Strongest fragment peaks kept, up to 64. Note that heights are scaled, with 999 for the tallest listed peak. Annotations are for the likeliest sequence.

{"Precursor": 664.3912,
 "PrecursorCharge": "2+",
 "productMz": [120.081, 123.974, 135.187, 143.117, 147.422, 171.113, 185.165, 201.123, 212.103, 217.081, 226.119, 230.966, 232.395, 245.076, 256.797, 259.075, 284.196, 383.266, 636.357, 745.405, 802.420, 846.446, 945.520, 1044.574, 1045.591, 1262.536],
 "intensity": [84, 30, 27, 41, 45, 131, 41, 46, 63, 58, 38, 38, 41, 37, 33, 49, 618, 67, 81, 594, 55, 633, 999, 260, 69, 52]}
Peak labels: [(745.405, "y6"), (846.446, "y7 +T"), (945.520, "y8 +V"), (171.113, "b2 +GL"), (284.196, "b3 +L"), (383.266, "b4 +V"), (143.117, "a2"), (201.123, "internal VT"), (226.119, "internal PQ")]
Match: GLLVVTPQLMTR
Estimated confidence: 0.90
Also possible: none in contention
PTMs: none
Calculated mass: 1326.7693 Da
Bonds covered: 5 of 11
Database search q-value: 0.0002

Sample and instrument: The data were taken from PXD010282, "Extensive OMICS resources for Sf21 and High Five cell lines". The study covers Spodoptera frugiperda and Trichoplusia ni. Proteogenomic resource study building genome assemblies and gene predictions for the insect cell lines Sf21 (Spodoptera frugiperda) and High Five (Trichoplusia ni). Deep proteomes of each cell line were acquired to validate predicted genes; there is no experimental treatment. The sample: strain: High Five; material: cells; extract: tryptic peptides, high pH reversed-phase prefractionated; method: MaxQuant Andromeda peak list, HCD FTMS. The protein sample was treated with trypsin for digestion. Where isotope peaks gave a fragment's charge, it was converted to its singly charged m/z.